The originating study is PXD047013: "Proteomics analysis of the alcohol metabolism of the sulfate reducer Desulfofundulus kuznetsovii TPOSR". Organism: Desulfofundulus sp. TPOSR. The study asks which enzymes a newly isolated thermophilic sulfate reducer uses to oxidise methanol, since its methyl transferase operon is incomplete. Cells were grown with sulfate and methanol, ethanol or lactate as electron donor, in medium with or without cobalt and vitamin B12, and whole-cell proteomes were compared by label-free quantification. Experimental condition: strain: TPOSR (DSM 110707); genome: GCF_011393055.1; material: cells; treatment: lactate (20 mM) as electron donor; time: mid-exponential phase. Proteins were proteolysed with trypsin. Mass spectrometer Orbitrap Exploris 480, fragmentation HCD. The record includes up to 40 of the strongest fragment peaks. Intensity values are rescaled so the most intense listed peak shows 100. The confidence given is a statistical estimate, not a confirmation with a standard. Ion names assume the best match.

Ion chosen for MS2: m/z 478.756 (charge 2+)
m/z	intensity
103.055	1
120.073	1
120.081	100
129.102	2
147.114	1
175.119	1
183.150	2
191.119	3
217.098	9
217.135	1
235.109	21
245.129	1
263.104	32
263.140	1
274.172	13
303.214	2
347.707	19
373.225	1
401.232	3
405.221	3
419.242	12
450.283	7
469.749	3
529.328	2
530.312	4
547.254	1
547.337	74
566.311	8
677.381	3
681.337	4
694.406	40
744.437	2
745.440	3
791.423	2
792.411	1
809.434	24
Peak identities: y_1 +K 147.114; y_2 +R 303.214; y_3 +F 450.283; y_4 +P 547.337; y_4 2+ 274.172; y_5 +F 694.406; y_5 2+ 347.707; y_6 +D 809.434; y_6 2+ 405.221; b_2 +FD 263.104; y_1-H2O 129.102; y_4-H2O 529.328; y_4-NH3 530.312; y_5-NH3 677.381; y_6-H2O 791.423; y_6-NH3 792.411; a_2 235.109; parent-H2O 2+ 469.749; internal FP-CO 217.135; internal FP 245.129; internal PFR 401.232; Imm-F 120.081
Match: FDFPFRK
ID confidence: secure, 99%
Mods: none; Residues the ladder does not order: none